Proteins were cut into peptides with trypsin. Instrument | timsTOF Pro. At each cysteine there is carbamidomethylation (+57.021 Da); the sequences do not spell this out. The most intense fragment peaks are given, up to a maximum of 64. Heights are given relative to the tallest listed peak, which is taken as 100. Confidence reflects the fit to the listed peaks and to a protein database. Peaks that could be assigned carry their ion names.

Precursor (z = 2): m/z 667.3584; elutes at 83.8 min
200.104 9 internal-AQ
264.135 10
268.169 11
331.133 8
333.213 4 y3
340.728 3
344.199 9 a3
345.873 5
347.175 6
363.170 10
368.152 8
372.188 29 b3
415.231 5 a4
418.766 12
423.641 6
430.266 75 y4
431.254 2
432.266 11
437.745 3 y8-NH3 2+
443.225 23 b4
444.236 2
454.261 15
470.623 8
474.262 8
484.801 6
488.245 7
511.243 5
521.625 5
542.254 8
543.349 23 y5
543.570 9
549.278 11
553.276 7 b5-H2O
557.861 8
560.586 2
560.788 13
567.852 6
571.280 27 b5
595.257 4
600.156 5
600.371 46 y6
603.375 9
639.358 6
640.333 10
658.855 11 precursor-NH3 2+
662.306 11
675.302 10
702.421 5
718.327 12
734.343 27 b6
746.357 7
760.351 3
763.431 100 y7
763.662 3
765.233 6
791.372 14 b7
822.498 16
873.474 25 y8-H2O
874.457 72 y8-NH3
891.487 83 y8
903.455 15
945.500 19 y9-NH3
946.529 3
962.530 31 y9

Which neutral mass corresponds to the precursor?
Applying (m/z − 1.00728) × 2 yields 1332.702 Da.

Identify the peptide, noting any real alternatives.
(pyro)-QLFAQYGLPVSK (firm, 99%)

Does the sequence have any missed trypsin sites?
No, none.

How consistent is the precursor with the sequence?
The computed m/z is 667.3612; the error is therefore -4.2 ppm.

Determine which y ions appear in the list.
y3, y4, y5, y6, y7, y8 and y9.